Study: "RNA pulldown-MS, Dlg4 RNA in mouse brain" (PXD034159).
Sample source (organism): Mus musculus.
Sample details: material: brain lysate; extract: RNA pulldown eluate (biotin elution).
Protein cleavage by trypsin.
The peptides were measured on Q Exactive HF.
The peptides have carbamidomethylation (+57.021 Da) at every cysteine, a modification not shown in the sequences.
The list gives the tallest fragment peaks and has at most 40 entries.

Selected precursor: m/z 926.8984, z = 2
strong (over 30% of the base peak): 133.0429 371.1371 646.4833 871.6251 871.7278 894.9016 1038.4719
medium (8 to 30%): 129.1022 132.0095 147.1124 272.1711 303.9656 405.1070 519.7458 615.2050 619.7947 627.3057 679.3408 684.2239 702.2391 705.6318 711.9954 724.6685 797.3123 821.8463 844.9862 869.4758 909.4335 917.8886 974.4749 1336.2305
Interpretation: [Gln->pyro-Glu]-QVCEDSLETEKM[Oxidation]EQK (high, 99%)
Mods: cyclisation to pyroglutamate on the N-terminus and oxidation on M12 | Matched intensity: 60% | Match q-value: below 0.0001 | Neutral mass: 1851.782 Da
Identified fragments: 894.9016 p-CH4SO++, 371.1371 b3+, 1038.4719 y8+, 133.0429 C(cam) immonium, 619.7947 y10++, 909.4335 y7+, 147.1124 y1+, 684.2239 b6-H2O+, 974.4749 y8-CH4SO+, 917.8886 p-H2O++, 797.3123 b7-H2O+, 821.8463 y13++, 615.2050 b5+, 129.1022 y1-H2O+, 702.2391 b6+, 679.3408 y5+, 405.1070 internal CED